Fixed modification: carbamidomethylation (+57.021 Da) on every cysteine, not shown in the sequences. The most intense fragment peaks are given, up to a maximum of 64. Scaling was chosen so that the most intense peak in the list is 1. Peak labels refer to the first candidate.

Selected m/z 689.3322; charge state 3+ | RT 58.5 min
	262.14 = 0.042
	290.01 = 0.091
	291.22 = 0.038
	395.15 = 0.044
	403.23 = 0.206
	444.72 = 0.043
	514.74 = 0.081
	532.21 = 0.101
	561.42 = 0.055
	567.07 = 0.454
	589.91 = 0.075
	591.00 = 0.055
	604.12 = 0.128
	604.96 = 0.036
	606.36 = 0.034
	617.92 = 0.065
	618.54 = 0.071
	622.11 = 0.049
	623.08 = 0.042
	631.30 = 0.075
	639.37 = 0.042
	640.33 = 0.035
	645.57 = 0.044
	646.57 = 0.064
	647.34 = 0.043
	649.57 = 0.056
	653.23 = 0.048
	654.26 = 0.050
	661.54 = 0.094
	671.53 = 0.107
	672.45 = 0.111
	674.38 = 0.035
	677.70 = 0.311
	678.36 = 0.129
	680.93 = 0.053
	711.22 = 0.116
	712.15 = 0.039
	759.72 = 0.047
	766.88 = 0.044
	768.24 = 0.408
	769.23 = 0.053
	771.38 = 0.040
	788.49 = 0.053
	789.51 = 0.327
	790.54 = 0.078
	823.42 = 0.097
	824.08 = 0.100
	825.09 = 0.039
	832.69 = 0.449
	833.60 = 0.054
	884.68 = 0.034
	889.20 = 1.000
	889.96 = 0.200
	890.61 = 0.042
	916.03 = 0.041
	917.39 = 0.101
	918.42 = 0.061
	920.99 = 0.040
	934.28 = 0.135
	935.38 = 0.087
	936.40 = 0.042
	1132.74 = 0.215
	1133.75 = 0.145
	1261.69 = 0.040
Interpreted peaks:
ion	m/z
y5	561.42
y7	789.51
y8++	444.72
y10	1132.74
y10++	567.07
y12++	711.22
y13++	768.24
y14++	832.69
y15++	889.20
b2	290.01
b3	403.23
b4	532.21
b7	934.28
b9++	589.91
b10++	639.37
y6-H2O	672.45
y7-H2O	771.38
y14-H2O++	823.42
b7-NH3	917.39
a2	262.14
y7 iso1	790.54
b7-NH3 iso1	918.42
b7 iso1	935.38
y10 iso1	1133.75
Best hit: CELENCQPFVVETLHGK(+6) (prob. 99%)
Elemental formula: C82[13C]6H138N24O29S2
Backbone bonds with an ion: 8 of 16
Source protein: Amidophosphoribosyltransferase (Ppat, Q8CIH9)
Species: Mus musculus
Measured neutral mass: 2064.975 Da
Order not fixed by the main ion series: C1-E2, C6-Q7, P8-F9, V11-E12, T13-K17

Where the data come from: Organism: Mus musculus. Conditions of this sample: strain: TtT/GF; material: cultured cells; silac mix: vehicle (light) and TGFβ (heavy); fraction: fraction 5. Proteolytic enzyme: trypsin. MS instrument: LTQ Orbitrap. Fragment masses are of low resolution, good to about 0.5 m/z.